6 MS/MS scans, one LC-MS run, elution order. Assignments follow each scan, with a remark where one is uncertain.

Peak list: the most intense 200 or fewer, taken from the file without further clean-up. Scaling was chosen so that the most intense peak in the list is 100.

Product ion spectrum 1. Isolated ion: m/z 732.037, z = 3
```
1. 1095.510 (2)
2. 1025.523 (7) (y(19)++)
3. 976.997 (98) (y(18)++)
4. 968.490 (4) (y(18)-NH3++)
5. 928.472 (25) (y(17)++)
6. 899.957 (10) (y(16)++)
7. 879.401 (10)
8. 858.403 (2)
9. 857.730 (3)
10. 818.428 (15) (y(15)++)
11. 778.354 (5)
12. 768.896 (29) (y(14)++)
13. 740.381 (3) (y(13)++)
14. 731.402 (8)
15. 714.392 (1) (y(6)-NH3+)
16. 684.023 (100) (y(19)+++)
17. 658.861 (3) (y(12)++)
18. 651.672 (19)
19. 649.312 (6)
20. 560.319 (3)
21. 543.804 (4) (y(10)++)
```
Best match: GSPPGYVGYTEGGQLTEAVRR 90%
Explained intensity: 84%; Bond coverage: 9 of 20; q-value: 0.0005; Order not fixed by the main ion series: G1-S2, T10-E11, G12-R21

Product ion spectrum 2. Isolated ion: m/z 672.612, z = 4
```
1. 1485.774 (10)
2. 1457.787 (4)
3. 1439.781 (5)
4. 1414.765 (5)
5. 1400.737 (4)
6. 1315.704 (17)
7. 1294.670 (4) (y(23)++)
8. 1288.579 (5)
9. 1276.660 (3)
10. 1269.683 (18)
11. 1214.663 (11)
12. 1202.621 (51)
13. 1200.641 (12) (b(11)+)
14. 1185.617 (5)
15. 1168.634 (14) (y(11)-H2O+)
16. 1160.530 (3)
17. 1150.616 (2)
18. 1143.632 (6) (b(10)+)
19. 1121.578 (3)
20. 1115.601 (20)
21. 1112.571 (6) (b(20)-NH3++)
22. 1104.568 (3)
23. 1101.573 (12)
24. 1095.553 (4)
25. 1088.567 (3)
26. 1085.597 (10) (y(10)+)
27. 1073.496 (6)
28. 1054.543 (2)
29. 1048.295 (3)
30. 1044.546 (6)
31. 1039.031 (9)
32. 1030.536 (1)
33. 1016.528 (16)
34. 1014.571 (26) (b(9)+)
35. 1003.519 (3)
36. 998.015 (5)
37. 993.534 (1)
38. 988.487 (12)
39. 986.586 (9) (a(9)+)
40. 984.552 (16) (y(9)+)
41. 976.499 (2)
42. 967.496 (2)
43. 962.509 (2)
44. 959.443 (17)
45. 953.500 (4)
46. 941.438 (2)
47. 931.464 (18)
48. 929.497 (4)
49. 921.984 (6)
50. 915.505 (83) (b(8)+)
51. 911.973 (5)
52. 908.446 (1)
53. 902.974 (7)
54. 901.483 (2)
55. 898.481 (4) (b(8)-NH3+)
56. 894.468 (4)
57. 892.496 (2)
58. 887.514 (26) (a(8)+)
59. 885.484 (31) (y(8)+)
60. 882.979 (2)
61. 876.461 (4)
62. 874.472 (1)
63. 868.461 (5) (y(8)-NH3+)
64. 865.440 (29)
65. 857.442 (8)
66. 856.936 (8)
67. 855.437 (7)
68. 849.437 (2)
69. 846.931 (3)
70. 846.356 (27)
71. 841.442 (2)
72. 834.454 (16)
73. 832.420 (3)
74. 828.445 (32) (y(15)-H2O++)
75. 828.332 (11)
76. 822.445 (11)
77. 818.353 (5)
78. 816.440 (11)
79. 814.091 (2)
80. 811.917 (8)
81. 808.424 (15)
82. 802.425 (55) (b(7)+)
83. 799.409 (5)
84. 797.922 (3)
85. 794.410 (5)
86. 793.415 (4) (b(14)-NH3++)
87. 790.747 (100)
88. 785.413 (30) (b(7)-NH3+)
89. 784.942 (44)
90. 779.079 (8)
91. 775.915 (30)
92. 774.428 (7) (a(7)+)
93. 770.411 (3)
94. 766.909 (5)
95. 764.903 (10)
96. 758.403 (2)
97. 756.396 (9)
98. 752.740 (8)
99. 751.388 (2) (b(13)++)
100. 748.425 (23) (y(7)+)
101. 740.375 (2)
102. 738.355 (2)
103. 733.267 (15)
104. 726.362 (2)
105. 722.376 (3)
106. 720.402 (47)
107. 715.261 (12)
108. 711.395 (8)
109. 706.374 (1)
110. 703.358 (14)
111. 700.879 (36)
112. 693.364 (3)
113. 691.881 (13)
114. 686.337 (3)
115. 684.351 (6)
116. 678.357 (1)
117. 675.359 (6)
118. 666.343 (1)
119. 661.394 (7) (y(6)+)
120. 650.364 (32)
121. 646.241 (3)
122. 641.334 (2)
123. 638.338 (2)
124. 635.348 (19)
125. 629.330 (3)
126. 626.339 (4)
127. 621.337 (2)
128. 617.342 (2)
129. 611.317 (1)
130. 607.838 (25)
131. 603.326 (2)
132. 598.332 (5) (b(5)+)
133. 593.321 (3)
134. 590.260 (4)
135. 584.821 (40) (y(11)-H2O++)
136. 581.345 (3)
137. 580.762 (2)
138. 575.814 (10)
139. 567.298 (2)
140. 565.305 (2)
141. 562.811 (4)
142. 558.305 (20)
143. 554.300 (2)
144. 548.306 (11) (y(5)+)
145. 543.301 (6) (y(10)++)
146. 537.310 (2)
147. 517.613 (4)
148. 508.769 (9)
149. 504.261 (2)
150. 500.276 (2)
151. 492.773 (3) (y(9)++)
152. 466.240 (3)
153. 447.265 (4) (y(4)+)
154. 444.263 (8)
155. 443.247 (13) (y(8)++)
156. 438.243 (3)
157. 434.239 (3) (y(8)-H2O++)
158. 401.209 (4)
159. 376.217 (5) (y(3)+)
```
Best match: VINDRFGIVEGLM(cam)TTVHSITATQK 60% / VINDRFGIVE(cam)GLMTTVHSITATQK 15%

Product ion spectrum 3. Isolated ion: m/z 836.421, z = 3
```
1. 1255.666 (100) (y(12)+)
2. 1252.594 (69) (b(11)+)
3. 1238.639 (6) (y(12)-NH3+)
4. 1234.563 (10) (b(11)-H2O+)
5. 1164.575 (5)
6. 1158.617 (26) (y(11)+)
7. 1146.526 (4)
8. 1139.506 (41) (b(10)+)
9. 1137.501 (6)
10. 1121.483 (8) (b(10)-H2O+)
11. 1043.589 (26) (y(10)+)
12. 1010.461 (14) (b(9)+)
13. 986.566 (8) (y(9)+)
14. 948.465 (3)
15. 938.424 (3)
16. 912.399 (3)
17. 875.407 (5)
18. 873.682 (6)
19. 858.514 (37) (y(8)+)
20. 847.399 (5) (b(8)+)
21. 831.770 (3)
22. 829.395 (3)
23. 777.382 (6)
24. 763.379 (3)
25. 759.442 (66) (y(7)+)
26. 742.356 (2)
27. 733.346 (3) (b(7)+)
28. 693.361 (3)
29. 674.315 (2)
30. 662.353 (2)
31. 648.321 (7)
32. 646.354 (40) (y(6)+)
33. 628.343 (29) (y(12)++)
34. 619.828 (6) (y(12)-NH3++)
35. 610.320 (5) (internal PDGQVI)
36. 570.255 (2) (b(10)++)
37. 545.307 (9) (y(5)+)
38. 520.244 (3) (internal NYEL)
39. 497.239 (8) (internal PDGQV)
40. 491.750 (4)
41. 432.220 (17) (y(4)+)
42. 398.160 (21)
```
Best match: (fo)-SSSSVEKNYELPDGQVITIGAER 25% / S(fo)SSSVEKNYELPDGQVITIGAER 15% / SS(fo)SSVEKNYELPDGQVITIGAER 15% / SSS(fo)SVEKNYELPDGQVITIGAER 15%

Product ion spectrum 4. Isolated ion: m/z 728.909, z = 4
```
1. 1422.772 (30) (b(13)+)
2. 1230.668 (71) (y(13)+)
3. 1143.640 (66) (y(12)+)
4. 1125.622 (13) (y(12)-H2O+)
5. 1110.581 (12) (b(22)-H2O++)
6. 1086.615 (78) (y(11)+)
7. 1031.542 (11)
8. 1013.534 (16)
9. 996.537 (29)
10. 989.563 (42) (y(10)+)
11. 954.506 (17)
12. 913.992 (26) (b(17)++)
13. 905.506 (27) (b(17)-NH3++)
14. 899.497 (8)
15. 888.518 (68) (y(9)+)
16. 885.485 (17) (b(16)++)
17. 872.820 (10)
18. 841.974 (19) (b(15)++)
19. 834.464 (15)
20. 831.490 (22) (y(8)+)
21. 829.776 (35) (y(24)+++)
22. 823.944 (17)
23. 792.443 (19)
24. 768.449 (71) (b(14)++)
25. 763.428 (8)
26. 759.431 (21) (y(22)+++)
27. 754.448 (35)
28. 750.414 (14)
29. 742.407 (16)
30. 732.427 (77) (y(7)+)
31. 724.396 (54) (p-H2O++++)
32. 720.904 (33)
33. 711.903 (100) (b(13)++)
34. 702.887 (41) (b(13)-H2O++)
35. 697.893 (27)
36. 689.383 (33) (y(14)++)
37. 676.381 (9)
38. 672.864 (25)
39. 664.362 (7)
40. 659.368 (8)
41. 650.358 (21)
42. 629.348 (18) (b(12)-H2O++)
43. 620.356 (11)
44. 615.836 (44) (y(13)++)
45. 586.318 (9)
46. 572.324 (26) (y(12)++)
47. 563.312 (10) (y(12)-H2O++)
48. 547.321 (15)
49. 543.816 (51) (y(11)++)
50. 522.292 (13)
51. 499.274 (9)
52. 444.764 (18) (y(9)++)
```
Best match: (fo)-VGLKNPNRPIASFIFSGPTGVGKSELAK 25% / VGLKNPNRPIAS(fo)FIFSGPTGVGKSELAK 5%

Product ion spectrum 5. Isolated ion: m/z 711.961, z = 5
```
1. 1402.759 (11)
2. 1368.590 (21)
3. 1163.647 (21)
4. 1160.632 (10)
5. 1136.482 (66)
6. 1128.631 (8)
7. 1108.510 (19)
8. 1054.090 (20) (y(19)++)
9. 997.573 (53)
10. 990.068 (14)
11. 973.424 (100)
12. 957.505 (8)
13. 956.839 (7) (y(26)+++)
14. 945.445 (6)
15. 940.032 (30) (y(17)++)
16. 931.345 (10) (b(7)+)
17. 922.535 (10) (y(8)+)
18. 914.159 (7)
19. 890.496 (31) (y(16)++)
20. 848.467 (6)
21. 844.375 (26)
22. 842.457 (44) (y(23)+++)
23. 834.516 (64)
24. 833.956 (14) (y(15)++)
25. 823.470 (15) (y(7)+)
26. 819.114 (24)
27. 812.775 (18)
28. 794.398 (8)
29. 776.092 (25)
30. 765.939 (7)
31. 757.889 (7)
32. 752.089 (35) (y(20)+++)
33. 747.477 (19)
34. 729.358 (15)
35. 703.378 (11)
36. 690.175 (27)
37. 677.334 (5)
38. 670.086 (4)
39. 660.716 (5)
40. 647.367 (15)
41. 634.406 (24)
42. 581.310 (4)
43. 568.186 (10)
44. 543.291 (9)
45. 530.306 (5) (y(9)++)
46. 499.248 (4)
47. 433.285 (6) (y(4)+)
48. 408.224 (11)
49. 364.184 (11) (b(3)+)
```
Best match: SYLYC(cam)EDVAEAFEVVLHKGEVGHVYNIGTKK selected as M+1 90%
Explained intensity: 26%; Bond coverage: 13 of 30; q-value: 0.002; Order not fixed by the main ion series: S1-L3, Y4-C5, E6-D7, A9-A11, E13-V14, H17-G22, Y25-I27, G28-K31

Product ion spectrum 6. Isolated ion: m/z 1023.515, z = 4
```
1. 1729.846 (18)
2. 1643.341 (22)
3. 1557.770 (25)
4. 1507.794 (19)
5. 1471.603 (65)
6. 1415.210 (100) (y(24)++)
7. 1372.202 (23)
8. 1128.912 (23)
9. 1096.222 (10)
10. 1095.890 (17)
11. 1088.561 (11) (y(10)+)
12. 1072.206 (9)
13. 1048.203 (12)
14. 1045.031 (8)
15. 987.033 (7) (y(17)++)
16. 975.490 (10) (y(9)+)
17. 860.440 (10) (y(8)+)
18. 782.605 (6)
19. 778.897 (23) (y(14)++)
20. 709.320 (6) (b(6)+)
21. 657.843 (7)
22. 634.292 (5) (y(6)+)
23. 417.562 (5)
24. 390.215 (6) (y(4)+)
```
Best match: YTDESLVAAAQLSYQYISDRFLPDK(cam)AIDLIDEAGSR 30% / YTDESLVAAAQLSYQYISDRFLPD(cam)KAIDLIDEAGSR 10%

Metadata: Sample: Arabidopsis thaliana. enzyme=trypsin. Spectra were acquired on Q Exactive.